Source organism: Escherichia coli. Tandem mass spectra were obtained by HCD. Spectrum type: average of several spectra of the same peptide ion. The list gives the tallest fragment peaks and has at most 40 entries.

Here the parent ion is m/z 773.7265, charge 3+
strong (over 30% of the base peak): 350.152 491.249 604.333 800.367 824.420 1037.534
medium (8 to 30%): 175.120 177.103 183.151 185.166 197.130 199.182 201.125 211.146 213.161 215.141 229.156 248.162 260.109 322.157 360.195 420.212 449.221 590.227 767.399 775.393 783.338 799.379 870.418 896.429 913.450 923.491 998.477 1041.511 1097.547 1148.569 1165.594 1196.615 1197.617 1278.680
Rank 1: MQENSPLLQLQNVGYLAGDTK (prob. 99%)
Chemical formula: C100H163N27O34S
Bonds covered: 14 of 20
Interpreted peaks:
248.162: y2
420.212: y4
491.249: y5
604.333: y6
767.399: y7
824.420: y8
923.491: y9
1037.534: y10
1165.594: y11
1278.680: y12
260.109: b2
590.227: b5
800.367: b7
913.450: b8
1041.511: b9
1148.569: y11-17
783.338: b7-17
896.429: b8-17
183.151: int. PL-28
211.146: int. PL